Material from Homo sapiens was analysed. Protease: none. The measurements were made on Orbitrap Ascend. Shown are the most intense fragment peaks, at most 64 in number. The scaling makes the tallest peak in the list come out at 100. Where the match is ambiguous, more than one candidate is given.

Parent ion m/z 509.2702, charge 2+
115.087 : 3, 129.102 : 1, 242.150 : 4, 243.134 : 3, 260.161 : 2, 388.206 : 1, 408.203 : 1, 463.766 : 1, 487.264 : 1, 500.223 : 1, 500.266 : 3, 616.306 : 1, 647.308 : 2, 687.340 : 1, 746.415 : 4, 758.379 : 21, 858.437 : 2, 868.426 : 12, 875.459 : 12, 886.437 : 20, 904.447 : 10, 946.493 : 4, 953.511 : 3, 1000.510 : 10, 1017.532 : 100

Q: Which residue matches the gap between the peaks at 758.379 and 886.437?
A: Subtraction gives 128.058, which matches the residue mass of glutamine (Q) (128.059).

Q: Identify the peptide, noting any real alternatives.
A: AAEDRSKQL
How sure: confident, 99%

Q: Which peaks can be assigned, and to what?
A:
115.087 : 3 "a2", 129.102 : 1 "?", 242.150 : 4 "y2-H2O", 243.134 : 3 "y2-NH3", 260.161 : 2 "y2", 388.206 : 1 "?", 408.203 : 1 "?", 463.766 : 1 "?", 487.264 : 1 "DRSK internal", 500.223 : 1 "?", 500.266 : 3 "precursor-H2O++", 616.306 : 1 "?", 647.308 : 2 "?", 687.340 : 1 "?", 746.415 : 4 "y6", 758.379 : 21 "b7", 858.437 : 2 "y7-NH3", 868.426 : 12 "b8-H2O", 875.459 : 12 "y7", 886.437 : 20 "b8", 904.447 : 10 "?", 946.493 : 4 "y8", 953.511 : 3 "?", 1000.510 : 10 "?", 1017.532 : 100 "precursor"

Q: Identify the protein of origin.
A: Tropomyosin alpha-1 chain (TPM1, P09493), residues 31 to 39.

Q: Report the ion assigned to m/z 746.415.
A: The peak at m/z 746.415 comes from y6, that is, the last 6 residues (DRSKQL), charge 1+.

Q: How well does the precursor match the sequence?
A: Theoretical m/z = 509.2698, thus error = +0.8 ppm.